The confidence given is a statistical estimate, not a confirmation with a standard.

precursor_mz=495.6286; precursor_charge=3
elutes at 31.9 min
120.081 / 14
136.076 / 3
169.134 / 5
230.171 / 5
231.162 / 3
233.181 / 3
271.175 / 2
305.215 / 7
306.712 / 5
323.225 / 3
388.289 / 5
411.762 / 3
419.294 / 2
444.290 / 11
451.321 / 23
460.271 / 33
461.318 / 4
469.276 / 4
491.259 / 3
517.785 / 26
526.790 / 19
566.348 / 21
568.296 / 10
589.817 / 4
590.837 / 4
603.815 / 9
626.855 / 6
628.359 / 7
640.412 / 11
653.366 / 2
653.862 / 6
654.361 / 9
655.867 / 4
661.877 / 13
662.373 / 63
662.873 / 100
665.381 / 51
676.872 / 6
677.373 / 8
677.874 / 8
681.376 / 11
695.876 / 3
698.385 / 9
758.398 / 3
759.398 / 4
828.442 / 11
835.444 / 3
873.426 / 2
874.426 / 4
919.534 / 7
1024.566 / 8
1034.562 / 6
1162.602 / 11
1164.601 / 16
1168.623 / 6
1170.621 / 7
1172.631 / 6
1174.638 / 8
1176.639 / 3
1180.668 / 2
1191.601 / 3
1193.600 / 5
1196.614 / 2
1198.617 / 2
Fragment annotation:
451.321,y1
566.348,y2
681.376,y3
828.442,y4
1024.566,y6
461.318,b1
231.162,b1²⁺
919.534,b5
460.271,b5²⁺
1034.562,b6
517.785,b6²⁺
271.175,b2-NH3²⁺
640.412,b3-NH3
120.081,imm. F
305.215,cleaved tag
Sequence: [+304.2071]-RPVFDDK[+304.2071] - 98%
Mods: a TMTpro tag on the N-terminus and a TMTpro tag on K7 | Monoisotopic mass: 1483.8644 Da | Precursor error: -0.3 ppm | Cleavages seen: 5 of 6 | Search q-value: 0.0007

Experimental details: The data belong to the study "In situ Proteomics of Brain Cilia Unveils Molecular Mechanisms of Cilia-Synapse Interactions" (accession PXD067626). The biological material was derived from Mus musculus. Conditions of this sample: extract: streptavidin-enriched biotinylated proteins; fraction: fraction 7. The digesting enzyme was trypsin. Fragment ions were generated by HCD.